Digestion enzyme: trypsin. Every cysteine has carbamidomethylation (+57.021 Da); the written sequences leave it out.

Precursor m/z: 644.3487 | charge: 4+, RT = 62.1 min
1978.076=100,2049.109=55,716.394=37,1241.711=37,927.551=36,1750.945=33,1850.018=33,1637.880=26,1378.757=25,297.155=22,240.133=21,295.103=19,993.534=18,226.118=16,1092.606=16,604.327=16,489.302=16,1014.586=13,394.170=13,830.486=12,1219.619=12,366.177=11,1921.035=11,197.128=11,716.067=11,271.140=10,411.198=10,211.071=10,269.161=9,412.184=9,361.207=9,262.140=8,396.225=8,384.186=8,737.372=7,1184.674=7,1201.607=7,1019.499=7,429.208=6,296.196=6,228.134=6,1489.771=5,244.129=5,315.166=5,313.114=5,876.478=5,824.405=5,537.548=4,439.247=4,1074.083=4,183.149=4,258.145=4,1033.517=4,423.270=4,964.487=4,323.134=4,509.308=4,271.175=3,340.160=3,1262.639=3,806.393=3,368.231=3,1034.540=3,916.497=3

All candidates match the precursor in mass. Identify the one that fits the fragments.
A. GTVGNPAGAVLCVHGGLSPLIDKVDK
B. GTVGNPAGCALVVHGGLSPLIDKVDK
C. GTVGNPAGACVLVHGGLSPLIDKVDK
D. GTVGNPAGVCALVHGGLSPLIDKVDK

Option A. Compare the matched b and y ions: 21 for A, 18 for B, 19 for C and 18 for D.

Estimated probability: 99%
Peak identities:
- 226.118: int. PAG
- 228.134: int. GAV
- 240.133: b3-H2O
- 244.129: y2-H2O
- 258.145: b3
- 262.140: y2
- 271.140: int. VGN
- 297.155: b4-H2O
- 315.166: b4
- 340.160: int. GNPA
- 361.207: y3
- 396.225: int. PAGAV
- 411.198: b5-H2O
- 412.184: b5-NH3
- 429.208: b5
- 489.302: y4
- 509.308: int. PAGAVL
- 604.327: y5
- 716.067: y21 3+
- 824.405: b18 2+
- 830.486: y7
- 916.497: y17-H2O 2+
- 927.551: y8
- 1014.586: y9
- 1034.540: b22-H2O 2+
- 1184.674: y11
- 1241.711: y12
- 1378.757: y13
- 1637.880: y15
- 1750.945: y16
- 1850.018: y17
- 1921.035: y18
- 1978.076: y19
- 2049.109: y20